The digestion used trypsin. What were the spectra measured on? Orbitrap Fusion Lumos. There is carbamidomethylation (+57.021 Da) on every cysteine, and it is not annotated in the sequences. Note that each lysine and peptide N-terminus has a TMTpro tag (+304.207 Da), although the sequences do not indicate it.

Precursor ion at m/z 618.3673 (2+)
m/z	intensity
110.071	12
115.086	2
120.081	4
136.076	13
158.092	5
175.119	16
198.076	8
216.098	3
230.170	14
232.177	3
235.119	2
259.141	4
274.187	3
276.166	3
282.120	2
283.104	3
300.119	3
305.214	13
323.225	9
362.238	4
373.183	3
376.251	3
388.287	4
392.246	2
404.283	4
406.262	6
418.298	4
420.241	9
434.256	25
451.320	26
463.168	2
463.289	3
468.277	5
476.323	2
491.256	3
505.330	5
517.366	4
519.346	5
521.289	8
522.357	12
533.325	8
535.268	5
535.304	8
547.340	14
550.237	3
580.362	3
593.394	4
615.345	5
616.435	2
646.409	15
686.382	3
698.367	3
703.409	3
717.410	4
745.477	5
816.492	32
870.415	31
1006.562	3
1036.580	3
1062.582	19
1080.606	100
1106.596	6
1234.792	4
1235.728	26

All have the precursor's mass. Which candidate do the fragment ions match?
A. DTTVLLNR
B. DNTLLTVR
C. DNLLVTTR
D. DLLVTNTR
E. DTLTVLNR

D, namely DLLVTNTR. Number of matched b and y ions: 4 for A, 4 for B, 4 for C, 9 for D and 4 for E.

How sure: very high
Peaks accounted for: 816.492 (y7) | 1235.728 (precursor) | 175.119 (y1) | 646.409 (b3) | 305.214 (cleaved tag) | 420.241 (b1) | 533.325 (b2) | 745.477 (b4) | 505.330 (a2) | 158.092 (y1-17) | 259.141 (y2-17) | 703.409 (y6) | 373.183 (y3-17) | 491.256 (y4) | 686.382 (y6-17) | 276.166 (y2) | 392.246 (a1)